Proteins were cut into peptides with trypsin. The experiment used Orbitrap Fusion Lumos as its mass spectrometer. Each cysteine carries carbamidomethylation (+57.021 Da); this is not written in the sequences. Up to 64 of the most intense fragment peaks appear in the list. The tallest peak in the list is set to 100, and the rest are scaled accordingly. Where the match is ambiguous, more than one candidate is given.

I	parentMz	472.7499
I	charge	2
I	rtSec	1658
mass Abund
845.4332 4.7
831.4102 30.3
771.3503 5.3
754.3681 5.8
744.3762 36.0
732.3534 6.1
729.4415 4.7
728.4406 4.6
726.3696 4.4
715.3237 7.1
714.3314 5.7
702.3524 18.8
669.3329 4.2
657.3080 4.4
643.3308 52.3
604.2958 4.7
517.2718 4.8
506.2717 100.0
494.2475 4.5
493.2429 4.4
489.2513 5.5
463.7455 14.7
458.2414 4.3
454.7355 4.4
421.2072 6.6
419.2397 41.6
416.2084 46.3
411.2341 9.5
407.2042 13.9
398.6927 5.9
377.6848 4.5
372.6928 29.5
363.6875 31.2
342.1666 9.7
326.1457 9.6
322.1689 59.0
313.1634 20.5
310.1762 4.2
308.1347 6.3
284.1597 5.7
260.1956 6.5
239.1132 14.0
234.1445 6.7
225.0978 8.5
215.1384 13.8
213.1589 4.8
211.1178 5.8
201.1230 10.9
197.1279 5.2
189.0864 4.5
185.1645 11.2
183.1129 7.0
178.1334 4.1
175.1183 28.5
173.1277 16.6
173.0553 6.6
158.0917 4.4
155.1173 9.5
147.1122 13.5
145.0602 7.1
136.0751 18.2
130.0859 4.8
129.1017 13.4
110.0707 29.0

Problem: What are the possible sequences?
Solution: LSTHSPFR
Assignment confidence: firm

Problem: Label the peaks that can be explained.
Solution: 175.1183 = y_1; 419.2397 = y_3; 506.2717 = y_4; 643.3308 = y_5; 322.1689 = y_5++; 744.3762 = y_6; 372.6928 = y_6++; 831.4102 = y_7; 416.2084 = y_7++; 201.1230 = b_2; 158.0917 = y_1-NH3; 313.1634 = y_5-H2O++; 726.3696 = y_6-H2O; 363.6875 = y_6-H2O++; 407.2042 = y_7-H2O++; 183.1129 = b_2-H2O; 284.1597 = b_3-H2O; 173.1277 = a_2; 463.7455 = precursor-H2O++; 189.0864 = int(ST); 211.1178 = int(TH-CO); 225.0978 = int(HS); 239.1132 = int(TH); 308.1347 = int(STH-H2O); 326.1457 = int(STH); 110.0707 = imm H

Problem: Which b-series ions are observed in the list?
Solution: b2.

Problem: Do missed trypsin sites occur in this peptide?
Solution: No site was missed.

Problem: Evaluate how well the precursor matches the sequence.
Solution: With a calculated m/z of 472.7511, the error comes to -2.5 ppm.

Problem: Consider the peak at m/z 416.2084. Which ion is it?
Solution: m/z 416.2084 corresponds to y_7++, i.e. the last 7 residues (STHSPFR), charge 2+.